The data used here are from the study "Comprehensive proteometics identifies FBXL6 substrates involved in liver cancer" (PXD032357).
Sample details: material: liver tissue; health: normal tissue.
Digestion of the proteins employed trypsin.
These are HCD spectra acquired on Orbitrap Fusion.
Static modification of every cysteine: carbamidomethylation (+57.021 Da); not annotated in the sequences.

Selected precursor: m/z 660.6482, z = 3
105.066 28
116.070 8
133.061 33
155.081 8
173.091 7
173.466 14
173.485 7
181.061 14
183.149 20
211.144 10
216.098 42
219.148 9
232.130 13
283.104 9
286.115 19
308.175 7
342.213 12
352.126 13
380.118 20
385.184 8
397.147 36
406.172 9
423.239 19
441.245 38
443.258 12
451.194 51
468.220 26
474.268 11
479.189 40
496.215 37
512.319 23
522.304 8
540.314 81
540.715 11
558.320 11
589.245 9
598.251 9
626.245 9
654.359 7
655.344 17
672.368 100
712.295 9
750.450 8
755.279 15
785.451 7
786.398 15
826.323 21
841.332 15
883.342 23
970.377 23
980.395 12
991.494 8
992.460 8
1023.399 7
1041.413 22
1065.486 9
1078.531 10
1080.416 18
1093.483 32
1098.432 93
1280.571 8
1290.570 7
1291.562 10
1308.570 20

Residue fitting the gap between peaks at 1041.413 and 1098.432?
A residue mass of 57.021, that of glycine (G), matches the observed gap of 57.019.

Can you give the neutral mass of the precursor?
Multiplying (m/z − 1.00728) by 3 gives a neutral mass of 1978.923 Da.

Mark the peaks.
- 133.061: y1
- 216.098: b2
- 232.130: y2
- 441.245: int. PTK(gg)
- 443.258: int. TK(gg)V
- 474.268: y3
- 540.314: int. PTK(gg)V
- 540.715: b10-H2O^2
- 589.245: b11-H2O^2
- 598.251: b11^2
- 654.359: y5-H2O
- 655.344: y5-NH3
- 672.368: y5
- 712.295: b6
- 750.450: int. PLPTK(gg)V
- 785.451: y6
- 841.332: b7
- 970.377: b8
- 1023.399: b9-H2O
- 1041.413: b9
- 1080.416: b10-H2O
- 1098.432: b10
- 1280.571: a12
- 1290.570: b12-H2O
- 1291.562: b12-H2O isotope
- 1308.570: b12

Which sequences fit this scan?
  SQTEEHEEAGPLPTK(gg)VN (confidence 99%)